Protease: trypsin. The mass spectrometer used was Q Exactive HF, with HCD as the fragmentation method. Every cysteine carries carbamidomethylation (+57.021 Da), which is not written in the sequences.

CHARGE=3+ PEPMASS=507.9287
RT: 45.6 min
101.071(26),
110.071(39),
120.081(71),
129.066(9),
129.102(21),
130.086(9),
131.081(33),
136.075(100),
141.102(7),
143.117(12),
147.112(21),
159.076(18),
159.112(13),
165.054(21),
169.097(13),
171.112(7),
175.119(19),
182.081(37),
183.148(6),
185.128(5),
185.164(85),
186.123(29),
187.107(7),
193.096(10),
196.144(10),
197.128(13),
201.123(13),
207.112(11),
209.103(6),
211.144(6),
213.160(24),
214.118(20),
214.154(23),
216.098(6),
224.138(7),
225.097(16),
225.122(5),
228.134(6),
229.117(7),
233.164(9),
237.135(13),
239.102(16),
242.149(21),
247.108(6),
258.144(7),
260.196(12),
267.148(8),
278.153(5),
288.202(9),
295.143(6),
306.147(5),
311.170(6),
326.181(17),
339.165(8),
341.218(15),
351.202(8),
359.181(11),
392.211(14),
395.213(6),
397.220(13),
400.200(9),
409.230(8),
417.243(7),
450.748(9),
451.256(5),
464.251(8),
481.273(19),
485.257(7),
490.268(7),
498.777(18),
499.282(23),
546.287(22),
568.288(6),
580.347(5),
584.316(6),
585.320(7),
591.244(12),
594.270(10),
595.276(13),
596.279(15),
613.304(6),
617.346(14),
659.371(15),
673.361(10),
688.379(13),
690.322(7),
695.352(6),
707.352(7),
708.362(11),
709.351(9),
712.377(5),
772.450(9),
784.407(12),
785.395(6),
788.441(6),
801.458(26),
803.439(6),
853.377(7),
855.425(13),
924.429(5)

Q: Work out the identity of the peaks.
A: 182.081 y1 +Y | 239.102 y2 +G | 591.244 y5 +HSQ | 690.322 y6 +V | 853.377 y7 +Y | 924.429 y8 +A | 242.149 b2 +QI | 341.218 b3 +V | 499.282 b5 +SA | 224.138 b2-H2O | 225.122 b2-NH3 | 481.273 b5-H2O | 580.347 b6-H2O | 101.071 a1 | 214.154 a2 | 258.144 internal VSA | 110.071 imm. H | 136.075 imm. Y

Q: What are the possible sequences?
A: QIVSAVAYVHSQGY (confident)

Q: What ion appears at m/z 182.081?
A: Ion: y1. m/z: 182.081. Corresponds to the last residue (Y), charge 1+.

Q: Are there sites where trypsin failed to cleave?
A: Missed sites: 0.

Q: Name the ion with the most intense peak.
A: mz=136.075; ion=imm. Y; description=the immonium ion of tyrosine

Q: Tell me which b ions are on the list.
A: b2, b3 and b5.